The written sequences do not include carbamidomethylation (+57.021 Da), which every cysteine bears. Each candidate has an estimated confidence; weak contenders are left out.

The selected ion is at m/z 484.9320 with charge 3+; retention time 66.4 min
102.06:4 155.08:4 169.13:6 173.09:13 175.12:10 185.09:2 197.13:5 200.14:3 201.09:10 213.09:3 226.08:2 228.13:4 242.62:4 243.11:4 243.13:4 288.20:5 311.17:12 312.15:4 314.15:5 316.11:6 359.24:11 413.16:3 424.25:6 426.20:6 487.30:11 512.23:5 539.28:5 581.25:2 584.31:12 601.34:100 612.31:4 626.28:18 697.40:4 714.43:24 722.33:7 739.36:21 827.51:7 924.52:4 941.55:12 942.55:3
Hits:
* AEDPVNLINQAIR, probability 0.99
Formula: C62H105N19O21
Monoisotopic mass: 1451.7732 Da
Mass error: +0.6 ppm
Share of listed intensity explained: 93%
Bonds covered: 11 of 12
Protein match: dihydrofolate synthase (SMACR_04026, A0A8S8ZKG6)
Organism: Sordaria macrospora
Precursor neutral mass: 1451.774 Da
Peaks accounted for: 175.12 [y1] | 288.20 [y2] | 359.24 [y3] | 487.30 [y4] | 601.34 [y5] | 714.43 [y6] | 827.51 [y7] | 941.55 [y8] | 201.09 [b2] | 316.11 [b3] | 413.16 [b4] | 512.23 [b5] | 626.28 [b6] | 739.36 [b7] | 584.31 [y5-17] | 697.40 [y6-17] | 924.52 [y8-17] | 722.33 [b7-17] | 173.09 [a2] | 169.13 [internal PV-28] | 185.09 [internal DP-28] | 197.13 [internal PV] | 200.14 [internal NL-28] | 213.09 [internal DP] | 228.13 [internal NL] | 243.11 [internal NQ] | 311.17 [internal PVN] | 312.15 [internal DPV] | 314.15 [internal NQA] | 424.25 [internal PVNL] | 426.20 [internal DPVN] | 102.06 [immonium E]

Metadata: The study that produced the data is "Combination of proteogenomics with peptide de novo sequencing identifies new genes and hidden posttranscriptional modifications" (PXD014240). The sample was obtained from Sordaria macrospora. Sample conditions: strain: R19027 (wild type); genotype: wild type; genome: PRJNA391581; material: mycelium; time: 7 days; medium: BMM liquid medium; method: trypsin digestion, pH 8. The protease here was trypsin.